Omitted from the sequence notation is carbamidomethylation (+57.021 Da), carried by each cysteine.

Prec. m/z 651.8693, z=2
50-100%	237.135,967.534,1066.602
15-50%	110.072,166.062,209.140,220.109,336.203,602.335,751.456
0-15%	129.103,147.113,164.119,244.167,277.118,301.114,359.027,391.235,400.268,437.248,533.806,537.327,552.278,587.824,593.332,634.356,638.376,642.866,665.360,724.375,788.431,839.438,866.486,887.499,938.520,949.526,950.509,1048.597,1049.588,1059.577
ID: VHVTDLTHRPK, probability 0.99
Elemental formula: C57H95N19O16
Monoisotopic mass: 1301.7204 Da
Precursor error: +2.8 ppm
Bond coverage: 10 of 10
Neutral mass: 1301.724 Da
Residues the ladder does not order: none
Assignments:
| m/z | ion |
|---|---|
| 110.072 | imm. H |
| 129.103 | y1-H2O+ |
| 147.113 | y1+ |
| 209.140 | a2+ |
| 237.135 | b2+ |
| 244.167 | y2+ |
| 336.203 | b3+ |
| 400.268 | y3+ |
| 437.248 | b4+ |
| 533.806 | y9++ |
| 537.327 | y4+ |
| 552.278 | b5+ |
| 593.332 | y10-H2O++ |
| 602.335 | y10++ |
| 638.376 | y5+ |
| 642.866 | p-H2O++ |
| 665.360 | b6+ |
| 751.456 | y6+ |
| 866.486 | y7+ |
| 949.526 | y8-H2O+ |
| 950.509 | y8-NH3+ |
| 967.534 | y8+ |
| 1048.597 | y9-H2O+ |
| 1059.577 | b9+ |
| 1066.602 | y9+ |

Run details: The origin of the sample is Homo sapiens. Fragmented using HCD.